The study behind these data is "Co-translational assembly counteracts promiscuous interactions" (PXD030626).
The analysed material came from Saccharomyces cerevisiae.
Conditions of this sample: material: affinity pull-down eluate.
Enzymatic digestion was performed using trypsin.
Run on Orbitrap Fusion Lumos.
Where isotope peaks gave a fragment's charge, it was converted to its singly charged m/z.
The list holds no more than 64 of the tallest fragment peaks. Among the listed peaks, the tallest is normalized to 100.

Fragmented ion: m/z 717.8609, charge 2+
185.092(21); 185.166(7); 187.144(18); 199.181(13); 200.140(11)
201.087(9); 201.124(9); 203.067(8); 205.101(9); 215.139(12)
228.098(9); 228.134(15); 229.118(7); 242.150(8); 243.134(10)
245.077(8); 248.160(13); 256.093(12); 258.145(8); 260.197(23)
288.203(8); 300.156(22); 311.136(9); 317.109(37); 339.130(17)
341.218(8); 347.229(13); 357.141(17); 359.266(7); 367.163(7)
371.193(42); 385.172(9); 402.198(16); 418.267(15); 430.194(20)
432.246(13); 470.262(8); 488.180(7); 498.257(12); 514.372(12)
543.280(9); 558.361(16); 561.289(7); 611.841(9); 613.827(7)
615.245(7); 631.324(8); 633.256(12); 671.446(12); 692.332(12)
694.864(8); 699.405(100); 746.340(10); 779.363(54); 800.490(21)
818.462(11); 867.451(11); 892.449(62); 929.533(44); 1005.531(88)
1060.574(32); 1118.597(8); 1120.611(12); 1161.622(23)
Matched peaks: 260.20 is y_2, 432.25 is y_4, 561.29 is y_5, 692.33 is y_6, 779.36 is y_7, 892.45 is y_8, 1005.53 is y_9, 203.07 is b_2, 317.11 is b_3, 430.19 is b_4, 543.28 is b_5, 402.20 is a_4, 341.22 is int. NIL
Candidates: {"SDNILLSMEGDIK": "99%"}
Mods: none | Explained intensity: 32% | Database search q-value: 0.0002 | Measured neutral mass: 1433.707 Da | Stretches of unproven order: S1-D2, G10-D11, I12-K13